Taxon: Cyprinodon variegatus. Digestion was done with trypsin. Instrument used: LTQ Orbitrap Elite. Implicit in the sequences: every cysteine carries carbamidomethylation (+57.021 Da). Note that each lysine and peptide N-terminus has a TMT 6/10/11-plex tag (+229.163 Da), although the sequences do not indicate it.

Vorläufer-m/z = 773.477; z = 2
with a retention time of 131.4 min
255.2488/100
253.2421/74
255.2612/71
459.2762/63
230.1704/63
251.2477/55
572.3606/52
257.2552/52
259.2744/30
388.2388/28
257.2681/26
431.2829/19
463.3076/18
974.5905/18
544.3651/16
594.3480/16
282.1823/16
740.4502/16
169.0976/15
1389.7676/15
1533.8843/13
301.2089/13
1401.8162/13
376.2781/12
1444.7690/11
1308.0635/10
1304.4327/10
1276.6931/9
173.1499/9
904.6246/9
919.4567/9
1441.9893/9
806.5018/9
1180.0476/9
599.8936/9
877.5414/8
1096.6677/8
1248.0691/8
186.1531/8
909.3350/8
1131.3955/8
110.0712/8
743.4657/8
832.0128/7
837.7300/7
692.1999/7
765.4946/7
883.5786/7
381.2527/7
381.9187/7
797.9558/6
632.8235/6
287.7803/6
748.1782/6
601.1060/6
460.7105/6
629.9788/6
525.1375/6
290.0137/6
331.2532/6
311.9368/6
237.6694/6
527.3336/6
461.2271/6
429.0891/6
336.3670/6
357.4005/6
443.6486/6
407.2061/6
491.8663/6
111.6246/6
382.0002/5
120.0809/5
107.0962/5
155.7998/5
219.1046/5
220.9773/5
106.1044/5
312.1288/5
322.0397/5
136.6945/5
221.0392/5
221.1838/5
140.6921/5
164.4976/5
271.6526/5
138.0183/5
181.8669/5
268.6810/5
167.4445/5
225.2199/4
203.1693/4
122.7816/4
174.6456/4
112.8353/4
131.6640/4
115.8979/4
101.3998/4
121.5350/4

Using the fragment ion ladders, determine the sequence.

Converting the precursor at m/z 773.477 (2+) to neutral mass gives 1544.939 Da.

y series, reading in from the C-terminus, initial value water plus a proton (19.018):
y1 376.2781: +357.2603 = K(+229.16)
y2 463.3076: +87.0295 = S
y3 594.3480: +131.0404 = M
y5 806.5018: +212.1538 = tentatively L/I + V, order unknown
y6 877.5414: +71.0396 = A
y7 974.5905: +97.0491 = P
Going from the last y ion to the whole peptide (MH+): 571.36 = tentatively R + W, after taking off the terminal +229.16, order unknown

The b series is read from the N-terminus and starts from a proton (1.007):
b1 301.2089: +300.2016 = A with the terminal +229.16
b2 388.2388: +87.0299 = S
b3 459.2762: +71.0374 = A
b4 572.3606: +113.0844 = L/I
b6 740.4502: +168.0896 = tentatively A + P, order unknown

Together the steps give ASALPA{212.1538}MSK, with each open stretch written as its mass. Each L may be isoleucine.

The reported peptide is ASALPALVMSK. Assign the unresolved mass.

The gap of 212.1538 is LV, calculated 212.152.
Whole peptide: calculated 1544.937 Da, measured 1544.939.

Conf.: confident
Peak identities: 376.2781 = y1; 463.3076 = y2; 594.3480 = y3; 806.5018 = y5; 877.5414 = y6; 974.5905 = y7; 301.2089 = b1; 388.2388 = b2; 459.2762 = b3; 572.3606 = b4; 740.4502 = b6; 431.2829 = a3; 544.3651 = a4; 282.1823 = internal ALP; 381.2527 = internal PALV; 230.1704 = intact tag